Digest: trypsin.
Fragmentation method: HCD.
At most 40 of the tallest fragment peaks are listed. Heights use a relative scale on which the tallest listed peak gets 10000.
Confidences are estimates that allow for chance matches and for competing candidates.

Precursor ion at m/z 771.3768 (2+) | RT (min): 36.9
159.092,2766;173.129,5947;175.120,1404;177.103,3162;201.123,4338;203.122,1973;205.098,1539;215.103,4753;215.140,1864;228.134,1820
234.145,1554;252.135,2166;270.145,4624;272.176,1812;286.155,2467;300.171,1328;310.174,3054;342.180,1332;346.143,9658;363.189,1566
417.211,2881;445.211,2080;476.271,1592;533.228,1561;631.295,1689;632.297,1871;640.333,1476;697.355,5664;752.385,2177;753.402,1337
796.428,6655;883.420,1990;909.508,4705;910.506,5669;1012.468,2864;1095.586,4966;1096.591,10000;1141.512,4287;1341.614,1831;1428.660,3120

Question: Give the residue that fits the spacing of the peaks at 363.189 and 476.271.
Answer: Peak-to-peak difference 113.082; matches leucine or isoleucine (L/I), residue mass 113.084.

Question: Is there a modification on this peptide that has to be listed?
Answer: No reportable modification.

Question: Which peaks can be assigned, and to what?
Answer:
| m/z | ion |
|---|---|
| 173.129 | a_2 |
| 201.123 | b_2 |
| 234.145 | y_2 |
| 270.145 | b_3-H2O |
| 363.189 | y_3 |
| 476.271 | y_4 |
| 752.385 | y_6 |
| 883.420 | y_7 |
| 1012.468 | y_8 |
| 1141.512 | y_9 |
| 1341.614 | y_11 |
| 1428.660 | y_12 |

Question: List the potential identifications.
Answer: ISSLEEMFEIESK
Conf.: secure, 99%
Alternatives: none
Looks chimeric with: VDMVWIVGGSSVYK/2 at m/z 770.40, with b_2 215.103, y_2 310.174, b_3 346.143, b_4 445.211, b_5 631.295, y_6 640.333, y_7 697.355, y_9 909.508, y_10 1095.586